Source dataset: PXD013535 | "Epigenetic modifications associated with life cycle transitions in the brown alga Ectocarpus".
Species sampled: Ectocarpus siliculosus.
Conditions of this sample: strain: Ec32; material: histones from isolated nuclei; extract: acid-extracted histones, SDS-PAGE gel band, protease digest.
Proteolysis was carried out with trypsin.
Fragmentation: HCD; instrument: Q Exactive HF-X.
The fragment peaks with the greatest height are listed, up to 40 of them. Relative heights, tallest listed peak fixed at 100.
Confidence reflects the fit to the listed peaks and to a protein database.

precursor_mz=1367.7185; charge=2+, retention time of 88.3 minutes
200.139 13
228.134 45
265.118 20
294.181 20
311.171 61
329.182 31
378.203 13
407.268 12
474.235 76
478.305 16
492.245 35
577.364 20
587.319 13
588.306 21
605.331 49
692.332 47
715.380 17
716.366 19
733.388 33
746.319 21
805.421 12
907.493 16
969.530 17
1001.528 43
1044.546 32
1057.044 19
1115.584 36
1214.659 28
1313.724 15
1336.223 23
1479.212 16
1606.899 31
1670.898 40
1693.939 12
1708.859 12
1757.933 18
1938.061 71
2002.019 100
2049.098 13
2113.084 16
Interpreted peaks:
- 294.181: y(2) +FK
- 407.268: y(3) +L
- 478.305: y(4) +A
- 577.364: y(5) +V
- 907.493: y(8) +TND
- 1044.546: y(9) +H
- 1115.584: y(10) +A
- 1214.659: y(11) +V
- 1313.724: y(12) +V
- 1670.898: y(15) +PM[+15.9949]L
- 1757.933: y(16) +S
- 1001.528: y(18)²⁺ +PF
- 228.134: b(2) +NL
- 329.182: b(3) +T
- 492.245: b(4) +Y
- 605.331: b(5) +L
- 733.388: b(6) +Q
- 1606.899: y(15)-CH4SO
- 1693.939: y(16)-CH4SO
- 1938.061: y(18)-CH4SO
- 969.530: y(18)-CH4SO²⁺
- 2113.084: y(19)-NH3
- 1057.044: y(19)-NH3²⁺
- 311.171: b(3)-H2O
- 474.235: b(4)-H2O
- 587.319: b(5)-H2O
- 588.306: b(5)-NH3
- 715.380: b(6)-H2O
- 716.366: b(6)-NH3
- 200.139: a(2)
- 265.118: internal-TY
- 378.203: internal-LTY
Likeliest peptide: NLTYLQPFSPM[+15.9949]LVVAHTNDVALFK
Conf.: firm
Could also be: nothing close
Chemical formula: C127H196N30O35S | Calculated mass: 2733.4200 Da | Mass error: +0.9 ppm | Cleavages seen: 16 of 23 | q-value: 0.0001 | Order not fixed by the main ion series: N1-L2, P7-F8, P10-L12, T17-D19, F23-K24